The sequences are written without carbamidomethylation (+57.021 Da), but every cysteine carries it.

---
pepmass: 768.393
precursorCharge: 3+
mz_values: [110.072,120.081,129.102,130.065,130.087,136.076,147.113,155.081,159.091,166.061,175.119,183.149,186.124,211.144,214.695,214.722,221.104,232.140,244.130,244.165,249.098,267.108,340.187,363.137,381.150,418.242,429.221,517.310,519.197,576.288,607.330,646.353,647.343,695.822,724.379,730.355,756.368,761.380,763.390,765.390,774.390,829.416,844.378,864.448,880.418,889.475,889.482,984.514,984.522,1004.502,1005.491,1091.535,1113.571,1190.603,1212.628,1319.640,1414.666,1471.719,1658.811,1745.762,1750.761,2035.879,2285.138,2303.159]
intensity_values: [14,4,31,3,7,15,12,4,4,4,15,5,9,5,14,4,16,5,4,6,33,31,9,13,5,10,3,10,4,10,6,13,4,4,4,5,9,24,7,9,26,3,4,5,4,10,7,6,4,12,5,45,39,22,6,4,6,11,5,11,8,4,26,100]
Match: ASNRFPTPLEVSDKDEVSVGR
Estimated probability: 99%
Modifications: none | Chemical formula: C98H159N29O35 | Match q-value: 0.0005 | Source protein: aspartate-semialdehyde dehydrogenase (LOC100826805, I1GN20) | Residues: 314-334 | Protein's organism: Brachypodium distachyon | Measured neutral mass: 2302.157 Da
What each peak is:
2303.159 precursor
1091.535 y10
1113.571 b10
774.390 b7
761.380 y7
1190.603 y11
175.119 y1
646.353 y6
1004.502 y9
576.288 b5
889.475 y8
517.310 y5
418.242 y4
765.390 y14^2+
340.187 internal-PLE
763.390 b14-17^2+
1212.628 b11
864.448 y16^2+
232.140 y2
984.522 b9
244.130 internal-SVG
1319.640 y12
120.081 imm. F
429.221 b4
829.416 b15^2+

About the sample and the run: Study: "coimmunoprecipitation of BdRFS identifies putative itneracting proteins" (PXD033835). Organism of origin: Brachypodium distachyon. Sample details: material: leaf; health: healthy; extract: co-immunoprecipitation eluate, in-gel trypsin digest. For digestion, trypsin was used. Instrument | Q Exactive HF. Fragment m/z values are singly charged equivalents where a charge could be assigned, and as recorded otherwise.